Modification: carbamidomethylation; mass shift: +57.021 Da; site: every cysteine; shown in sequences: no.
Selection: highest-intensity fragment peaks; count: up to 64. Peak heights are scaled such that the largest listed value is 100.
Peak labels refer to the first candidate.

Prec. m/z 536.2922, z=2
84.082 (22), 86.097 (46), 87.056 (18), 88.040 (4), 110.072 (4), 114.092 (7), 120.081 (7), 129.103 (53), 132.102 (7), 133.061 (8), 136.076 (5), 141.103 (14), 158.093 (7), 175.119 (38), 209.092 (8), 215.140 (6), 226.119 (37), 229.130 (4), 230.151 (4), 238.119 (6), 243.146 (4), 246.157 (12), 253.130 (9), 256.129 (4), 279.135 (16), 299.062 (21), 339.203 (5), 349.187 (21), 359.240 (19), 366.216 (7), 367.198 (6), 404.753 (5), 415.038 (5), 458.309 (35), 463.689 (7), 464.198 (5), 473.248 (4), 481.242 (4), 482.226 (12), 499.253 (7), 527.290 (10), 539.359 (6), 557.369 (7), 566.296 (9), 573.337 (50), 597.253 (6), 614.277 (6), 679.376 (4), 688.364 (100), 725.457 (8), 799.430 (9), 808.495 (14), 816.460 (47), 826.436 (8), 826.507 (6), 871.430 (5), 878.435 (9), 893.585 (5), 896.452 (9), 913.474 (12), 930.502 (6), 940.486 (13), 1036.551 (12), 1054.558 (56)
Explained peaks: y1 +R = 175.119 | y2 +A = 246.157 | y3 +L = 359.240 | y4 +V = 458.309 | y5 +D = 573.337 | y6 +D = 688.364 | y7 +K = 816.460 | y8 +N = 930.502 | b2 +(fo)-LN = 256.129 | b4 +KD = 499.253 | b5 +D = 614.277 | b7 +VL = 826.436 | y1-NH3 = 158.093 | y2-NH3 = 229.130 | y7-NH3 = 799.430 | y8-NH3 = 913.474 | b2-H2O = 238.119 | b3-H2O = 366.216 | b3-NH3 = 367.198 | b4-H2O = 481.242 | b4-NH3 = 482.226 | b5-NH3 = 597.253 | a1 = 114.092 | precursor-H2O++ = 527.290 | NK internal = 243.146 | imm K-NH3 = 84.082 | imm L/I = 86.097 | imm N = 87.056 | imm D = 88.040
Match: (fo)-LNKDDVLAR (prob. 90%)
Monoisotopic mass: 1070.5720 Da
Share of listed intensity explained: 55%
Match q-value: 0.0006
Protein match: Pyruvate carboxylase (SMACR_05967, A0A8S8ZUM7)
Residues: 896-904
Neutral mass: 1070.570 Da
Residues the ladder does not order: none

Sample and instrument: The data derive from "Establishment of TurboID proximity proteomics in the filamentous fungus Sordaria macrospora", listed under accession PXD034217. Sample origin: Sordaria macrospora. Sample details: material: mycelium; medium: Sordaria Westergaard's medium with 50 nM biotin and 40 mg/L arginine; time: 4 days growth; treatment: biotin boost 10 µM, 30 min; extract: biotin affinity purification (Strep-Tactin). Enzymatic digestion was performed using trypsin. Instrument used: Q Exactive HF. Processing: isotope clusters collapsed and converted to charge 1; other peaks left as measured.